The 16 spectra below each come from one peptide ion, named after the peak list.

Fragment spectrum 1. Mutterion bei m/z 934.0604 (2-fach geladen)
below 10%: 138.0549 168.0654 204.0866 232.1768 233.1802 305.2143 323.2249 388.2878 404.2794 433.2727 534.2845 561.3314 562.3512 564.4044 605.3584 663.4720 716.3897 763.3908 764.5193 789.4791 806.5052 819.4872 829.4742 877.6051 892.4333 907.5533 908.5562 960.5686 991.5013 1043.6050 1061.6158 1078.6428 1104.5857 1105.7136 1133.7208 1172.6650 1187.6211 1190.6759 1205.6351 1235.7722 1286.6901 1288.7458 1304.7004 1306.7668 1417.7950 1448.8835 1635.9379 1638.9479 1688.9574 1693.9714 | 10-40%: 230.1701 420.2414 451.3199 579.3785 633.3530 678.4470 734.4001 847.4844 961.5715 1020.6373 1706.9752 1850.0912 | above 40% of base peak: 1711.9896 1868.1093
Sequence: [TMTpro]-DNVTLLTQVQK[TMTpro]
Match confidence: 99%
Modifications: a TMTpro tag on the N-terminus and a TMTpro tag on K11
Mass error: -0.5 ppm
Intensity explained: 41%
Bonds covered: 10 of 10
From protein: Dynactin subunit 2 isoform X1 (DCTN2, A0A9F2QVX9)
Observed mass: 1866.106 Da
Explained peaks: 305.2143 -> tag ion, 420.2414 -> b1, 451.3199 -> y1, 534.2845 -> b2, 562.3512 -> y2-NH3, 579.3785 -> y2, 605.3584 -> a3, 633.3530 -> b3, 678.4470 -> y3, 716.3897 -> b4-H2O, 734.4001 -> b4, 789.4791 -> y4-NH3, 806.5052 -> y4, 819.4872 -> a5, 829.4742 -> b5-H2O, 847.4844 -> b5, 907.5533 -> y5, 908.5562 -> y5 M+1, 960.5686 -> b6, 961.5715 -> b6 M+1, 1020.6373 -> y6, 1043.6050 -> b7-H2O, 1061.6158 -> b7, 1133.7208 -> y7, 1288.7458 -> b9

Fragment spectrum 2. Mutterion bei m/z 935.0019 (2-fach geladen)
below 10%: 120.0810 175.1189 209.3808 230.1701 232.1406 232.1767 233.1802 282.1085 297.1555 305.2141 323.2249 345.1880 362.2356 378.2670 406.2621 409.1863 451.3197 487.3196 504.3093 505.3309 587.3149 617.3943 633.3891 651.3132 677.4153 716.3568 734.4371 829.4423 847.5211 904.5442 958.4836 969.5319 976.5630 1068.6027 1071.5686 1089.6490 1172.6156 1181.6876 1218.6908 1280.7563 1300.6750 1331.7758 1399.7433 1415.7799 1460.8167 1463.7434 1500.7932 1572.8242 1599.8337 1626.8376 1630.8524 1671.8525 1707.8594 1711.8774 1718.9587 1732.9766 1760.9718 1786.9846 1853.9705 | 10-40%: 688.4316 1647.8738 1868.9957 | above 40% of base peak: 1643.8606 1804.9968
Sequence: [TMTpro]-TVQTLEIELESM[Oxidation]R
Match confidence: 99%
Modifications: a TMTpro tag on the N-terminus and oxidation on M12
Mass error: +0.4 ppm
Intensity explained: 32%
Bonds covered: 11 of 12
From protein: Keratin, type I cytoskeletal 18 (KRT18, A0A9F2R497)
Observed mass: 1867.989 Da
Explained peaks: 175.1189 -> y1, 305.2141 -> tag ion, 345.1880 -> y3-CH4SO, 378.2670 -> a1, 406.2621 -> b1, 409.1863 -> y3, 487.3196 -> b2-H2O, 505.3309 -> b2, 587.3149 -> y5-CH4SO, 633.3891 -> b3, 651.3132 -> y5, 716.3568 -> y6-CH4SO, 734.4371 -> b4, 829.4423 -> y7-CH4SO, 847.5211 -> b5, 958.4836 -> y8-CH4SO, 976.5630 -> b6, 1071.5686 -> y9-CH4SO, 1089.6490 -> b7, 1172.6156 -> y10-CH4SO, 1218.6908 -> b8, 1300.6750 -> y11-CH4SO, 1331.7758 -> b9, 1399.7433 -> y12-CH4SO, 1460.8167 -> b10, 1463.7434 -> y12, 1868.9957 -> parent

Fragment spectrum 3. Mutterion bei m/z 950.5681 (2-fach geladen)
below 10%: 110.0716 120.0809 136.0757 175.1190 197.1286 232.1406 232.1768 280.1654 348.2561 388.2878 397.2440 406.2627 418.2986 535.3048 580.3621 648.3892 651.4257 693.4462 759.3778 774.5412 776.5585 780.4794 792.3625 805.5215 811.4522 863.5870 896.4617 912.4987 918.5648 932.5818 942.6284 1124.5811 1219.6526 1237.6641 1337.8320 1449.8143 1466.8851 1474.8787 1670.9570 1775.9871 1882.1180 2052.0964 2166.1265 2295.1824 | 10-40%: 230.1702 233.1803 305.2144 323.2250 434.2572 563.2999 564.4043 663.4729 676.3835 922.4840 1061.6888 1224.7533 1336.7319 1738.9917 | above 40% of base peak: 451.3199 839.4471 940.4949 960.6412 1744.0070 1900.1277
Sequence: [TMTpro]-EELYTPSLVLK[TMTpro]
Match confidence: 99%
Modifications: a TMTpro tag on the N-terminus and a TMTpro tag on K11
Mass error: +0.1 ppm
Intensity explained: 70%
Bonds covered: 10 of 10
From protein: Myoferlin isoform X1 (MYOF, A0A9F2WFG4)
Observed mass: 1899.122 Da
Explained peaks: 136.0757 -> imm Y, 305.2144 -> tag ion, 397.2440 -> internal PSLV, 406.2627 -> a1, 434.2572 -> b1, 451.3199 -> y1, 535.3048 -> a2, 563.2999 -> b2, 564.4043 -> y2, 648.3892 -> a3, 663.4729 -> y3, 676.3835 -> b3, 776.5585 -> y4, 811.4522 -> a4, 839.4471 -> b4, 863.5870 -> y5, 912.4987 -> a5, 922.4840 -> b5-H2O, 940.4949 -> b5, 942.6284 -> y6-H2O, 960.6412 -> y6, 1061.6888 -> y7, 1124.5811 -> b7, 1219.6526 -> b8-H2O, 1224.7533 -> y8, 1237.6641 -> b8, 1336.7319 -> b9, 1337.8320 -> y9, 1449.8143 -> b10, 1466.8851 -> y10, 1900.1277 -> parent

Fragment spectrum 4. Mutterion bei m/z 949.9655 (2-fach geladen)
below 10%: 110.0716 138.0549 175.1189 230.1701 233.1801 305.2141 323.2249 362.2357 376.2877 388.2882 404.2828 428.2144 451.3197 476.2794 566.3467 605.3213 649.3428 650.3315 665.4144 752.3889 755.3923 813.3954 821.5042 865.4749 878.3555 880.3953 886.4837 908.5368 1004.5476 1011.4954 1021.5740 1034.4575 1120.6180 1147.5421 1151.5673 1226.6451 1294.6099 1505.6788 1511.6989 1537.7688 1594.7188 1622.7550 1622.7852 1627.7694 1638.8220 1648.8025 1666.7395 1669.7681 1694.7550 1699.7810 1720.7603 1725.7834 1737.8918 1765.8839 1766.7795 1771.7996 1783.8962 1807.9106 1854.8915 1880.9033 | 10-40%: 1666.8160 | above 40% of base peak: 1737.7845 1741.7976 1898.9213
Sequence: [TMTpro]-GNEFLRPC[Carbamidomethyl]GTTEVD
Match confidence: 99%
Modifications: a TMTpro tag on the N-terminus and carbamidomethylation on C8
Mass error: -0.0 ppm
Intensity explained: 46%
Bonds covered: 9 of 13
From protein: procollagen-proline 4-dioxygenase (P4HA2, A0A9F5J8H6)
Observed mass: 1897.916 Da
Explained peaks: 305.2141 -> tag ion, 362.2357 -> b1, 476.2794 -> b2, 605.3213 -> b3, 752.3889 -> b4, 865.4749 -> b5, 878.3555 -> y8, 1004.5476 -> b6-NH3, 1021.5740 -> b6, 1034.4575 -> y9, 1147.5421 -> y10, 1294.6099 -> y11, 1537.7688 -> b11, 1638.8220 -> a12, 1648.8025 -> b12-H2O, 1666.8160 -> b12, 1737.8918 -> a13, 1765.8839 -> b13, 1898.9213 -> parent

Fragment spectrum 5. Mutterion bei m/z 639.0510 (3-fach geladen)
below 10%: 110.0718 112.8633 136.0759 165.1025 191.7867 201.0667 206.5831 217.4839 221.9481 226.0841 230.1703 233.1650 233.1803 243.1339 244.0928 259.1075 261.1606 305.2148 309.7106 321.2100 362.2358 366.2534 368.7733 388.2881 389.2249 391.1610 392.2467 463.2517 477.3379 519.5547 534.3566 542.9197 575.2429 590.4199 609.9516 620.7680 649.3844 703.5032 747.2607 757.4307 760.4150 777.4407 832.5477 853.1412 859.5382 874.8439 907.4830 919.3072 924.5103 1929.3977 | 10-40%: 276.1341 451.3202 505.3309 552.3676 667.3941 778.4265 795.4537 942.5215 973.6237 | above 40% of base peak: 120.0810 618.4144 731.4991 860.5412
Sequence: [TMTpro]-SLLLEIFQDTK[TMTpro]
Match confidence: 99%
Modifications: a TMTpro tag on the N-terminus and a TMTpro tag on K11
Mass error: -0.6 ppm
Intensity explained: 88%
Bonds covered: 10 of 10
From protein: ERO1-like protein beta (ERO1B, A0A9F2R347)
Observed mass: 1914.131 Da
Explained peaks: 120.0810 -> imm F, 233.1650 -> internal IF-CO, 243.1339 -> internal LE, 244.0928 -> internal QD, 261.1606 -> internal IF, 276.1341 -> internal FQ, 305.2148 -> tag ion, 389.2249 -> y4-H2O++, 391.1610 -> internal FQD, 392.2467 -> b1, 451.3202 -> y1, 463.2517 -> y5-NH3++, 477.3379 -> a2, 505.3309 -> b2, 534.3566 -> y2-H2O, 552.3676 -> y2, 590.4199 -> a3, 618.4144 -> b3, 649.3844 -> y3-H2O, 667.3941 -> y3, 703.5032 -> a4, 731.4991 -> b4, 777.4407 -> y4-H2O, 778.4265 -> y4-NH3, 795.4537 -> y4, 832.5477 -> a5, 860.5412 -> b5, 924.5103 -> y5-H2O, 942.5215 -> y5, 973.6237 -> b6

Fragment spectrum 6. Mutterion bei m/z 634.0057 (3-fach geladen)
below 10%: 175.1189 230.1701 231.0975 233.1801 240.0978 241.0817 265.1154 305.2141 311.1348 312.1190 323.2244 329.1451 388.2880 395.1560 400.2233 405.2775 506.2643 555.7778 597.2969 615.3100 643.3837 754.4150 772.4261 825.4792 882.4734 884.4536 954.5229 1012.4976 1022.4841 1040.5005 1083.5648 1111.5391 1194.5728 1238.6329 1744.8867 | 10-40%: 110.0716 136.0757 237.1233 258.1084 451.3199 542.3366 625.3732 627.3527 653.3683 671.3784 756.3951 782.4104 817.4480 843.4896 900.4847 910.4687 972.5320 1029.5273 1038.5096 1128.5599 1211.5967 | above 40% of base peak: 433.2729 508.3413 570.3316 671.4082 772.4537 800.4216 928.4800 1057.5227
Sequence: [TMTpro]-QHTEQEATYGK[TMTpro]
Match confidence: 99%
Modifications: a TMTpro tag on the N-terminus and a TMTpro tag on K11
Mass error: -1.6 ppm
Intensity explained: 84%
Bonds covered: 10 of 10
From protein: Unconventional myosin-Id (MYO1D, A0A9F2QXW4)
Observed mass: 1898.995 Da
Explained peaks: 110.0716 -> imm H, 136.0757 -> imm Y, 231.0975 -> internal TE, 240.0978 -> internal EQ-H2O, 258.1084 -> internal EQ, 305.2141 -> tag ion, 311.1348 -> internal QEA-H2O, 329.1451 -> internal QEA, 405.2775 -> a1, 433.2729 -> b1, 451.3199 -> y1, 508.3413 -> y2, 542.3366 -> a2, 555.7778 -> b7-H2O++, 570.3316 -> b2, 615.3100 -> b8++, 643.3837 -> a3, 653.3683 -> b3-H2O, 671.3784 -> b3, 671.4082 -> y3, 772.4261 -> a4, 772.4537 -> y4, 782.4104 -> b4-H2O, 800.4216 -> b4, 825.4792 -> y5-H2O, 843.4896 -> y5, 900.4847 -> a5, 910.4687 -> b5-H2O, 928.4800 -> b5, 954.5229 -> y6-H2O, 972.5320 -> y6, 1029.5273 -> a6, 1040.5005 -> b6-NH3, 1057.5227 -> b6, 1083.5648 -> y7-NH3, 1111.5391 -> b7-NH3, 1128.5599 -> b7, 1211.5967 -> b8-H2O

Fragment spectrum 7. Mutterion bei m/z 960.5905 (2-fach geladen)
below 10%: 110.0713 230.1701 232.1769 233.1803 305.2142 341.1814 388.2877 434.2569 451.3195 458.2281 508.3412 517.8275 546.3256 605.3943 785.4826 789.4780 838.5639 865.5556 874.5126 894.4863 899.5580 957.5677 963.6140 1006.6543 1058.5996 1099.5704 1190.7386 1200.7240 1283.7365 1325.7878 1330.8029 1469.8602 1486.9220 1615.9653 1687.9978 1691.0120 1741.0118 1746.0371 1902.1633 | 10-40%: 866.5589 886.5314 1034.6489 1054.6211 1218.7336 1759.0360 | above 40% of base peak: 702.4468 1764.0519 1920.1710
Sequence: [TMTpro]-EK[TMTpro]PAPSPPGK[TMTpro]
Match confidence: 99%
Modifications: a TMTpro tag on the N-terminus, a TMTpro tag on K2 and a TMTpro tag on K10
Mass error: +0.1 ppm
Intensity explained: 70%
Bonds covered: 9 of 9
From protein: Sarcospan (SSPN, A0A9F2KUA5)
Observed mass: 1919.166 Da
Explained peaks: 305.2142 -> tag ion, 434.2569 -> b1, 451.3195 -> y1, 508.3412 -> y2, 605.3943 -> y3, 702.4468 -> y4, 789.4780 -> y5, 838.5639 -> a2, 866.5589 -> b2, 886.5314 -> y6, 957.5677 -> y7, 963.6140 -> b3, 1006.6543 -> a4, 1034.6489 -> b4, 1054.6211 -> y8, 1190.7386 -> a6, 1200.7240 -> b6-H2O, 1218.7336 -> b6, 1469.8602 -> b9, 1486.9220 -> y9, 1920.1710 -> parent

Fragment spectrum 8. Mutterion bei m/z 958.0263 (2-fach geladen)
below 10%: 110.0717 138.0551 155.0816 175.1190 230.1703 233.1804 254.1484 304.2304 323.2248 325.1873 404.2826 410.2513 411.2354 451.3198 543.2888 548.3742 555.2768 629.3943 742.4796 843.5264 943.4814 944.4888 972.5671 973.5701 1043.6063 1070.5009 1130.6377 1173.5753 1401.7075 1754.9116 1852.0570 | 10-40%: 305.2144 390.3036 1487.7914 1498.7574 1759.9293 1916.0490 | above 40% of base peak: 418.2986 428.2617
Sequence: [TMTpro]-LPGGLTEASLEDPGVR
Match confidence: 99%
Modifications: a TMTpro tag on the N-terminus
Mass error: -0.1 ppm
Intensity explained: 65%
Bonds covered: 10 of 15
From protein: Cystatin-2-like (LOC103054648, A0A9F2NIF4)
Observed mass: 1914.038 Da
Explained peaks: 155.0816 -> internal PG, 175.1190 -> y1, 254.1484 -> internal PGV, 305.2144 -> tag ion, 325.1873 -> internal PGGL, 390.3036 -> a1, 410.2513 -> y4-H2O, 411.2354 -> y4-NH3, 418.2986 -> b1, 428.2617 -> y4, 543.2888 -> y5, 555.2768 -> internal PGGLTE, 629.3943 -> b4, 742.4796 -> b5, 843.5264 -> b6, 943.4814 -> y9, 972.5671 -> b7, 1043.6063 -> b8, 1130.6377 -> b9, 1173.5753 -> y11, 1487.7914 -> b12

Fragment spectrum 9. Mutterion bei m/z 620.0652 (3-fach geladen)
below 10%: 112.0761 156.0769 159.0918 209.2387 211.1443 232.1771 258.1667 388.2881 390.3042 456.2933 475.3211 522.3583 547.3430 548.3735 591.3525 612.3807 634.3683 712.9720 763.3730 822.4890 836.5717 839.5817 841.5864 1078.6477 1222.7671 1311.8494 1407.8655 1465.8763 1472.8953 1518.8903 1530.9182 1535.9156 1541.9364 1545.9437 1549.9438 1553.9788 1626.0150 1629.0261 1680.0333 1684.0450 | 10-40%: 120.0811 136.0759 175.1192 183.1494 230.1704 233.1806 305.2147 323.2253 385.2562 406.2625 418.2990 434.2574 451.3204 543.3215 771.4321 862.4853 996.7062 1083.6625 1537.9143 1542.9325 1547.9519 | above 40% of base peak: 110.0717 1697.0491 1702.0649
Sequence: [TMTpro]-EISLDLK[TMTpro]K[TMTpro]
Match confidence: 98%
Modifications: a TMTpro tag on the N-terminus, a TMTpro tag on K7 and a TMTpro tag on K8
Mass error: -1.0 ppm
Intensity explained: 18%
Bonds covered: 5 of 7
From protein: Conserved oligomeric Golgi complex subunit 3 (COG3, A0A9F2QWN3)
Observed mass: 1857.174 Da
Explained peaks: 305.2147 -> tag ion, 406.2625 -> a1, 434.2574 -> b1, 451.3204 -> y1, 547.3430 -> b2, 634.3683 -> b3, 712.9720 -> y7++, 862.4853 -> b5, 996.7062 -> y3, 1311.8494 -> y6, 1407.8655 -> b7

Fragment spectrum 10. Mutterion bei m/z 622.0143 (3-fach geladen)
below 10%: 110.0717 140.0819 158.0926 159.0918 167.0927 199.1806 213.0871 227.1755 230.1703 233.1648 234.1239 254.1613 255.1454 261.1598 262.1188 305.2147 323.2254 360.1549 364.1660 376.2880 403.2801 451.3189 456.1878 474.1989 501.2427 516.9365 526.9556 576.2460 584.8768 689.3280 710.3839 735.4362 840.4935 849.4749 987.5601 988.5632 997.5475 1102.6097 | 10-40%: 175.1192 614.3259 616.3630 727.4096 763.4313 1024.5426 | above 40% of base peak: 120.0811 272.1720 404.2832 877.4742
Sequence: [TMTpro]-VPDFNFLLLNDPR
Match confidence: 99%
Modifications: a TMTpro tag on the N-terminus
Mass error: -0.2 ppm
Intensity explained: 93%
Bonds covered: 10 of 12
From protein: Myozenin-2 (MYOZ2, A0A9F2R268)
Observed mass: 1863.021 Da
Explained peaks: 120.0811 -> imm F, 158.0926 -> y1-NH3, 175.1192 -> y1, 199.1806 -> internal LL-CO, 213.0871 -> internal PD, 227.1755 -> internal LL, 233.1648 -> internal FL-CO, 234.1239 -> internal FN-CO, 254.1613 -> y2-H2O, 255.1454 -> y2-NH3, 261.1598 -> internal FL, 262.1188 -> internal FN, 272.1720 -> y2, 305.2147 -> tag ion, 360.1549 -> internal PDF, 376.2880 -> a1, 404.2832 -> b1, 474.1989 -> internal PDFN, 501.2427 -> y4, 614.3259 -> y5, 616.3630 -> b3, 710.3839 -> y6-NH3, 727.4096 -> y6, 735.4362 -> a4, 763.4313 -> b4, 840.4935 -> y7, 849.4749 -> a5, 877.4742 -> b5, 987.5601 -> y8, 1024.5426 -> b6

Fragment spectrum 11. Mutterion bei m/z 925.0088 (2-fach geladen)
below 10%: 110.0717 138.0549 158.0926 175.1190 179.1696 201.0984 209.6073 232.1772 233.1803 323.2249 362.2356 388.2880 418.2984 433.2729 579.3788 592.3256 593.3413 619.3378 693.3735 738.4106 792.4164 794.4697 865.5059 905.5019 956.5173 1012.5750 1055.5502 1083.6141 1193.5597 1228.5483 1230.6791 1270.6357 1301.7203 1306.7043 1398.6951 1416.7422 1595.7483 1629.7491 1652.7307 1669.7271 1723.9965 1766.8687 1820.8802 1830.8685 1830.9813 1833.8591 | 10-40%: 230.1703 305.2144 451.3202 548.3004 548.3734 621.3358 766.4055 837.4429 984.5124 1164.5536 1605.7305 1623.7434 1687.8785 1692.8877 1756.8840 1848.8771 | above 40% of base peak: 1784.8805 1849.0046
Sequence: [TMTpro]-QDAFAFASQQK[TMTpro]
Match confidence: 99%
Modifications: a TMTpro tag on the N-terminus and a TMTpro tag on K11
Mass error: +0.2 ppm
Intensity explained: 31%
Bonds covered: 9 of 10
From protein: acetyl-CoA C-acetyltransferase (LOC103051247, A0A9F5J5R8)
Observed mass: 1848.003 Da
Explained peaks: 305.2144 -> tag ion, 433.2729 -> b1, 451.3202 -> y1, 548.3004 -> b2, 579.3788 -> y2, 619.3378 -> b3, 738.4106 -> a4, 766.4055 -> b4, 794.4697 -> y4, 837.4429 -> b5, 865.5059 -> y5, 956.5173 -> a6, 984.5124 -> b6, 1012.5750 -> y6, 1055.5502 -> b7, 1083.6141 -> y7, 1230.6791 -> y8, 1270.6357 -> b9, 1301.7203 -> y9, 1398.6951 -> b10, 1416.7422 -> y10, 1849.0046 -> parent

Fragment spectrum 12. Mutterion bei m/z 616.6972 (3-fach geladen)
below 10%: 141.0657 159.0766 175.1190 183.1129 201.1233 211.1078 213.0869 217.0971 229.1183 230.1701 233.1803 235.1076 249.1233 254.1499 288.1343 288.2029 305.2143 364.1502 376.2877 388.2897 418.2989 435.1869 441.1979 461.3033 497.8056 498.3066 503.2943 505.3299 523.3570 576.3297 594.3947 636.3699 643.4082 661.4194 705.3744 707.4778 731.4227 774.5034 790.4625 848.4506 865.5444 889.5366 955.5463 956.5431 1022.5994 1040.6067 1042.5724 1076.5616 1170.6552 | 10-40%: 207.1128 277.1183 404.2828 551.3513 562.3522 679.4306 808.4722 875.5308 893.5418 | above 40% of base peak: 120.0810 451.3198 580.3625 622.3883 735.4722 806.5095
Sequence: [TMTpro]-VFALASFEVEK[TMTpro]
Match confidence: 99%
Modifications: a TMTpro tag on the N-terminus and a TMTpro tag on K11
Mass error: +0.4 ppm
Intensity explained: 89%
Bonds covered: 10 of 10
From protein: Protein LZIC (LZIC, A0A9F2KTD0)
Observed mass: 1847.070 Da
Explained peaks: 120.0810 -> imm F, 141.0657 -> internal AS-H2O, 159.0766 -> internal AS, 201.1233 -> internal EV-CO, 207.1128 -> internal SF-CO, 211.1078 -> internal EV-H2O, 217.0971 -> internal SF-H2O, 229.1183 -> internal EV, 235.1076 -> internal SF, 249.1233 -> internal FE-CO, 277.1183 -> internal FE, 305.2143 -> tag ion, 364.1502 -> internal SFE, 376.2877 -> a1, 404.2828 -> b1, 435.1869 -> internal ASFE, 451.3198 -> y1, 523.3570 -> a2, 551.3513 -> b2, 562.3522 -> y2-H2O, 580.3625 -> y2, 594.3947 -> a3, 622.3883 -> b3, 661.4194 -> y3-H2O, 679.4306 -> y3, 707.4778 -> a4, 735.4722 -> b4, 790.4625 -> y4-H2O, 806.5095 -> b5, 808.4722 -> y4, 865.5444 -> a6, 875.5308 -> b6-H2O, 893.5418 -> b6, 955.5463 -> y5, 956.5431 -> y5 M+1, 1022.5994 -> b7-H2O, 1040.6067 -> b7, 1042.5724 -> y6

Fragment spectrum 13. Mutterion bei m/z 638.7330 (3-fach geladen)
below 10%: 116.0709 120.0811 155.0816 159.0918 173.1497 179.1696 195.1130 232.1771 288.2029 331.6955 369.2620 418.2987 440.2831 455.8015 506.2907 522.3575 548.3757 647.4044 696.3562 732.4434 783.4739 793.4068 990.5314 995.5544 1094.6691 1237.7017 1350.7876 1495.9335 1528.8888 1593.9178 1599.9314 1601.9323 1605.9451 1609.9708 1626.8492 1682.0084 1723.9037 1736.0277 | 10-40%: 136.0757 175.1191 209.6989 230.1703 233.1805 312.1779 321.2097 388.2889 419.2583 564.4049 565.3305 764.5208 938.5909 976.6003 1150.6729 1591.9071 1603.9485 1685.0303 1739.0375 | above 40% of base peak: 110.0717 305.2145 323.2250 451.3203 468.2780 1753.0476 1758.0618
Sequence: [TMTpro]-NSK[TMTpro]PDSLLK[TMTpro]
Match confidence: 99%
Modifications: a TMTpro tag on the N-terminus, a TMTpro tag on K3 and a TMTpro tag on K9
Mass error: +0.2 ppm
Intensity explained: 24%
Bonds covered: 7 of 8
From protein: Lysine-specific demethylase PHF2 (PHF2, A0A9F5MSX0)
Observed mass: 1913.177 Da
Explained peaks: 305.2145 -> tag ion, 419.2583 -> b1, 451.3203 -> y1, 506.2907 -> b2, 564.4049 -> y2, 732.4434 -> b8++, 764.5208 -> y4, 938.5909 -> b3, 976.6003 -> y6, 1150.6729 -> b5, 1237.7017 -> b6, 1350.7876 -> b7, 1495.9335 -> y8

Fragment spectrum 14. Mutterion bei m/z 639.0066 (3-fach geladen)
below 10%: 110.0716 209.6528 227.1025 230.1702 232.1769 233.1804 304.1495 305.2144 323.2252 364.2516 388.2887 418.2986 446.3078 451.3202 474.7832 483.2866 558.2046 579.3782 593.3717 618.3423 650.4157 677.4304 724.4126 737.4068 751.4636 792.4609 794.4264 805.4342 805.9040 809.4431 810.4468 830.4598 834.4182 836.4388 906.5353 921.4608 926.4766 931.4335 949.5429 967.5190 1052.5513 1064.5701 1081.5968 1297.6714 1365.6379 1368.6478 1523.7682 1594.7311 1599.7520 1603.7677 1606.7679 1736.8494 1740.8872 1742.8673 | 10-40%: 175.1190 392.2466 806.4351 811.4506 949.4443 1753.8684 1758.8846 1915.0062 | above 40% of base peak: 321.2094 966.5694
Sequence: [TMTpro]-SPETDDPFK[TMTpro]DR
Match confidence: 99%
Modifications: a TMTpro tag on the N-terminus and a TMTpro tag on K9
Mass error: -0.0 ppm
Intensity explained: 56%
Bonds covered: 5 of 10
From protein: SPARC-related modular calcium-binding protein 1 isoform X1 (SMOC1, A0A9F5MTL4)
Observed mass: 1913.998 Da
Explained peaks: 175.1190 -> y1, 227.1025 -> internal PE, 305.2144 -> tag ion, 364.2516 -> a1, 392.2466 -> b1, 474.7832 -> y5-H2O++, 558.2046 -> internal PETDD, 618.3423 -> b3, 677.4304 -> internal PFK[TMTpro], 792.4609 -> internal DPFK[TMTpro], 834.4182 -> b5, 931.4335 -> b6-H2O, 949.4443 -> b6, 949.5429 -> y5-NH3, 966.5694 -> y5, 1064.5701 -> y6-NH3, 1081.5968 -> y6, 1297.6714 -> y8, 1523.7682 -> y10, 1740.8872 -> b10, 1915.0062 -> parent

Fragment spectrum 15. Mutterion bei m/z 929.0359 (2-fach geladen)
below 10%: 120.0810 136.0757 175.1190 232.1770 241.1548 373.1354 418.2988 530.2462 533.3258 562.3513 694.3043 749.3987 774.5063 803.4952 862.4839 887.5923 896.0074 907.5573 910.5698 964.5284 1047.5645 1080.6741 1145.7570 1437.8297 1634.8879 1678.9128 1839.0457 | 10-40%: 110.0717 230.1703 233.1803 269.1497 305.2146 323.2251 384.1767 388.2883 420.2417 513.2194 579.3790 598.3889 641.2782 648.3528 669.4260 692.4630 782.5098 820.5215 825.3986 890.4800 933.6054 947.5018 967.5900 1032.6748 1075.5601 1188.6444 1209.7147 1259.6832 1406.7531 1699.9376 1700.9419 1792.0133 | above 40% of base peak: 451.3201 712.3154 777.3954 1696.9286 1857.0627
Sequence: [TMTpro]-DLDEIGQLAFK[TMTpro]
Match confidence: 99%
Modifications: a TMTpro tag on the N-terminus and a TMTpro tag on K11
Mass error: +1.7 ppm
Intensity explained: 50%
Bonds covered: 10 of 10
From protein: Activating signal cointegrator 1 complex subunit 3 (ASCC3, A0A9F2NPC0)
Observed mass: 1856.057 Da
Explained peaks: 120.0810 -> imm F, 305.2146 -> tag ion, 420.2417 -> b1, 451.3201 -> y1, 533.3258 -> b2, 598.3889 -> y2, 648.3528 -> b3, 669.4260 -> y3, 749.3987 -> a4, 777.3954 -> b4, 782.5098 -> y4, 862.4839 -> a5, 890.4800 -> b5, 910.5698 -> y5, 947.5018 -> b6, 967.5900 -> y6, 1047.5645 -> a7, 1075.5601 -> b7, 1080.6741 -> y7, 1188.6444 -> b8, 1209.7147 -> y8, 1259.6832 -> b9, 1406.7531 -> b10, 1437.8297 -> y10, 1857.0627 -> parent

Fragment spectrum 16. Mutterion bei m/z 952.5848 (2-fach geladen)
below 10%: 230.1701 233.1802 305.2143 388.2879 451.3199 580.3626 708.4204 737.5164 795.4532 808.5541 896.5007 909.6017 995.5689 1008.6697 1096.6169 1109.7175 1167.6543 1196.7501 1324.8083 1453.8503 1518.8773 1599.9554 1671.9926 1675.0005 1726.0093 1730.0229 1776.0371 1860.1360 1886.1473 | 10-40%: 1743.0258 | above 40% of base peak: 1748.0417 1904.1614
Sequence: [TMTpro]-K[TMTpro]ATVTSQEK[TMTpro]
Match confidence: 99%
Modifications: a TMTpro tag on the N-terminus, a TMTpro tag on K1 and a TMTpro tag on K9
Mass error: -0.5 ppm
Intensity explained: 62%
Bonds covered: 8 of 8
From protein: Titin (TTN, A0A9F5I8Y1)
Observed mass: 1903.155 Da
Explained peaks: 305.2143 -> tag ion, 451.3199 -> y1, 580.3626 -> y2, 708.4204 -> y3, 737.5164 -> b1, 795.4532 -> y4, 808.5541 -> b2, 896.5007 -> y5, 909.6017 -> b3, 995.5689 -> y6, 1008.6697 -> b4, 1096.6169 -> y7, 1109.7175 -> b5, 1167.6543 -> y8, 1196.7501 -> b6, 1324.8083 -> b7, 1453.8503 -> b8, 1904.1614 -> parent

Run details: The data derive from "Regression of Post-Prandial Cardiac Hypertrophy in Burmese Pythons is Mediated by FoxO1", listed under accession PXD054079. Biological source: Python bivittatus. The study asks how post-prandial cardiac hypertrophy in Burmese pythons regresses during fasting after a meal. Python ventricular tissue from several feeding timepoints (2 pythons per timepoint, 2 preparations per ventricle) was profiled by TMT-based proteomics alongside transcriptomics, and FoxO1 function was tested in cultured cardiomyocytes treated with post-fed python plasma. Proteins were proteolysed with trypsin. MS used: Q Exactive HF-X. The software merged each recognised isotope cluster into one peak at charge 1.